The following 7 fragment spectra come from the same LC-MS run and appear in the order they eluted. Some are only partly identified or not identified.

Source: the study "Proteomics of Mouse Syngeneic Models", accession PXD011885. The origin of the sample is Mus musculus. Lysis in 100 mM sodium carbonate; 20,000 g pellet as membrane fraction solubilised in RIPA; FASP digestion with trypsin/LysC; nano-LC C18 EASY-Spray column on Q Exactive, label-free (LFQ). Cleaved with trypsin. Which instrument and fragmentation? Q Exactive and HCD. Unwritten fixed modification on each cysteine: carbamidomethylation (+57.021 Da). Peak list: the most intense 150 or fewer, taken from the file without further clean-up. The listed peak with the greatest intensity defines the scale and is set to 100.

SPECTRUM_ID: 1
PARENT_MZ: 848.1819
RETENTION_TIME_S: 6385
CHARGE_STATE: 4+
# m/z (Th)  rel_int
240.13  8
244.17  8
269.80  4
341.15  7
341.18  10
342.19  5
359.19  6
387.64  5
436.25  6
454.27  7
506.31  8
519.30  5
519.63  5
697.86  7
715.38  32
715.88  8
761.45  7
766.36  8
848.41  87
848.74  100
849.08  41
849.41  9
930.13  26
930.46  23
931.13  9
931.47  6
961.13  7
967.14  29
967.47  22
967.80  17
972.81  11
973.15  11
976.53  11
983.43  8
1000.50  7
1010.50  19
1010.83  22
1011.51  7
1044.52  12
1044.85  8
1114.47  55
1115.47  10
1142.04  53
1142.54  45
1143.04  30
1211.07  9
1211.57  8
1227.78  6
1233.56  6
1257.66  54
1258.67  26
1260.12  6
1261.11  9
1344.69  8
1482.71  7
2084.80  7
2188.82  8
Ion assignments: 240.13: b3-H2O; 244.17: y2; 341.18: b4-H2O; 359.19: b4; 454.27: b5-H2O; 930.13: y25(3+); 930.46: y25(3+)+i; 972.81: y26(3+); 973.15: y26(3+)+i; 1010.50: y27(3+); 1010.83: y27(3+)+i; 1142.04: y20(2+); 1142.54: y20(2+)+i; 1143.04: y20(2+)+2i; 1257.66: y11; 1258.67: y11+i; 1344.69: y12
Likeliest peptide: GSLTLQGLVVHPGIMDCQHSPEIQVLCSSPK selected as M+2 [0.60]
Precursor neutral mass: 3388.698 Da (M+2 peak)

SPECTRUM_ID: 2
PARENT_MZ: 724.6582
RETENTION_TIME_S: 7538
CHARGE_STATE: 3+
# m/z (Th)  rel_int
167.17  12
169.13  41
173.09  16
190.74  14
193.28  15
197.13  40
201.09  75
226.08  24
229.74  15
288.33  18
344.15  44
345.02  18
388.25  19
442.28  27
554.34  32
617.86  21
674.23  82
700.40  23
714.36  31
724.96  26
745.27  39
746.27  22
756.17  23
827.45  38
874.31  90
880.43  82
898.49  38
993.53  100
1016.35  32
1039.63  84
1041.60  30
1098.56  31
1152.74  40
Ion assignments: 554.34: y4; 674.23: b6; 714.36: y5; 745.27: b7; 746.27: b7+i; 827.45: y6; 874.31: b8; 898.49: y7; 1098.56: y9
Likeliest peptide: M[Oxidation]TPGCE[Dehydrated]AEAEAEALCFFIK [0.15]; or M[Oxidation]T[Dehydrated]PGCEAEAEAEALCFFIK [0.15]
Precursor neutral mass: 2170.953 Da

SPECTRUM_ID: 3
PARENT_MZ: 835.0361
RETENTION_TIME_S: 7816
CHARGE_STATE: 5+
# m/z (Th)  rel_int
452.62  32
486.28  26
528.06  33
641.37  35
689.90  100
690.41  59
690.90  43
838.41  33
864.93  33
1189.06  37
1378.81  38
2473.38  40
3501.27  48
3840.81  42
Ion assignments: 641.37: y11(2+); 689.90: y12(2+); 690.41: y12(2+)+i; 864.93: b16(2+); 1378.81: y12
Likeliest peptide: VFSPGPHGHPDQVPYIVTWEAIAYEPPPWVKPFVSPK selected as M+2 [0.60]
Precursor neutral mass: 4170.144 Da (M+2 peak)

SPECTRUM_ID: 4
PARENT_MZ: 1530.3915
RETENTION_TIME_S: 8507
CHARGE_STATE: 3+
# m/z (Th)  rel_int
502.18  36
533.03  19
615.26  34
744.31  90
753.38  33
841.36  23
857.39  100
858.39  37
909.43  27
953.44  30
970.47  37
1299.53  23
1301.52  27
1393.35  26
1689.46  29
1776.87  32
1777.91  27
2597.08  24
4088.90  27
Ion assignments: 502.18: b4; 615.26: b5; 744.31: b6; 753.38: y7-H2O; 857.39: b7; 858.39: b7+i; 953.44: b8-NH3; 970.47: b8; 1776.87: y16
Likeliest peptide: NEEEIEIIPVQEEEEEEAEINFPAPPQEQESLPVENEIAP selected as M+2 [0.55]
Precursor neutral mass: 4588.153 Da (M+2 peak)

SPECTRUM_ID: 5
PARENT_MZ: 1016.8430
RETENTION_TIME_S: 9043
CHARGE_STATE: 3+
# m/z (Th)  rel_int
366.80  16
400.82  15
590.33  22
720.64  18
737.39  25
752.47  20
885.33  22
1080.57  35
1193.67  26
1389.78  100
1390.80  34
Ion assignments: 590.33: y6; 737.39: y7; 1080.57: y10; 1193.67: y11; 1389.78: y13; 1390.80: y13+i
Likeliest peptide: DDVSETTPAEEIGGVGTPVITEIFSLGGTR selected as M+1 [0.60]
Precursor neutral mass: 3047.507 Da (M+1 peak)

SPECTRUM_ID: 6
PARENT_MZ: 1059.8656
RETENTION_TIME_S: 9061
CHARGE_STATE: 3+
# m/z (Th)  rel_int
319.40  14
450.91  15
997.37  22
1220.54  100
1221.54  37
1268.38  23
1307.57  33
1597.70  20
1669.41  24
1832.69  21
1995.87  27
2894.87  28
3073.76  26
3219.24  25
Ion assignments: 1220.54: y10; 1221.54: y10+i; 1307.57: y11
Likeliest peptide: FTVYTLDIPVLFGISTTSPEEACSQMIR selected as M+2 [0.60]
Precursor neutral mass: 3176.575 Da (M+2 peak)

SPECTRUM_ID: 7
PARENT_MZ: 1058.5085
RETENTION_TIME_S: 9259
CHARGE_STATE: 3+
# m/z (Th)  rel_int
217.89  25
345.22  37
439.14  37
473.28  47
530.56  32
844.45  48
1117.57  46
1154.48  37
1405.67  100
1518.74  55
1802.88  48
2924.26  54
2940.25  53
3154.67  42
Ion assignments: 345.22: y3; 473.28: y4; 844.45: y7; 1117.57: y9; 1405.67: y11; 1518.74: y12
Likeliest peptide: LSDCSLGDSASTSFLLLCQCLEELQGIR selected as M+1 [0.60]
Precursor neutral mass: 3172.504 Da (M+1 peak)